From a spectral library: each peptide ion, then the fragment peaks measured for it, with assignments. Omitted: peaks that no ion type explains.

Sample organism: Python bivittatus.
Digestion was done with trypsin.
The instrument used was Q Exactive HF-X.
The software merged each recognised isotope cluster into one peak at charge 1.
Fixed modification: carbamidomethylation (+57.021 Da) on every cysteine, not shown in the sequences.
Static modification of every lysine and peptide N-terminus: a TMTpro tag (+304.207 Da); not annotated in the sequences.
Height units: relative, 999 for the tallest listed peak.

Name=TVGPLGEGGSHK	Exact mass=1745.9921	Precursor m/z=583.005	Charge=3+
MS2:
110.072 (378) (Imm-H)
155.081 (39) (int(GP))
187.071 (65) (int(GE))
225.098 (51) (int(SH))
268.165 (38) (int(GPL))
305.214 (169) (whole tag)
406.262 (280) (b1)
451.320 (657) (y1)
477.336 (48) (a2)
487.320 (48) (b2-H2O)
505.331 (250) (b2)
544.341 (34) (b3-H2O)
562.352 (999) (b3)
570.369 (37) (y2-H2O)
588.379 (682) (y2)
657.401 (43) (y3-H2O)
659.405 (115) (b4)
675.410 (197) (y3)
732.432 (148) (y4)
744.494 (151) (a5)
771.445 (42) (y5-H2O)
772.489 (307) (b5)
789.454 (469) (y5)
829.511 (212) (b6)
918.495 (93) (y6)
930.560 (45) (a7)
957.506 (39) (y7-H2O)
958.555 (125) (b7)
975.518 (331) (y7)
1015.573 (47) (b8)
1072.596 (64) (b9)
1088.610 (40) (y8)
1131.633 (44) (a10)
1141.623 (44) (b10-H2O)
1159.630 (75) (b10)
1185.655 (123) (y9)
1242.677 (226) (y10)
1341.744 (68) (y11)
1746.999 (315) (prec)
Assignment confidence: 99%

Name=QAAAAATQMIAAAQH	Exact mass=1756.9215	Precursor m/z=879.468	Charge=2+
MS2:
110.072 (393) (Imm-H)
143.082 (39) (int(AA))
156.077 (999) (y1)
200.103 (38) (int(AQ))
214.119 (29) (int(AAA))
230.113 (92) (int(TQ))
256.166 (29) (int(IAA))
266.125 (181) (y2-H2O)
267.109 (337) (y2-NH3)
284.135 (111) (y2)
305.214 (114) (whole tag)
338.145 (35) (y3-NH3)
355.173 (190) (y3)
405.278 (43) (a1)
409.183 (27) (y4-NH3)
426.210 (161) (y4)
433.273 (220) (b1)
497.247 (179) (y5)
504.310 (173) (b2)
575.347 (285) (b3)
610.330 (45) (y6)
646.384 (417) (b4)
717.421 (692) (b5)
741.371 (32) (y7)
788.458 (693) (b6)
871.495 (459) (b7-H2O)
889.506 (206) (b7)
999.553 (365) (b8-H2O)
1017.565 (541) (b8)
1041.512 (29) (y10)
1130.592 (26) (b9-H2O)
1148.604 (828) (b9)
1261.689 (228) (b10)
1332.726 (176) (b11)
1403.763 (141) (b12)
Assignment confidence: 99%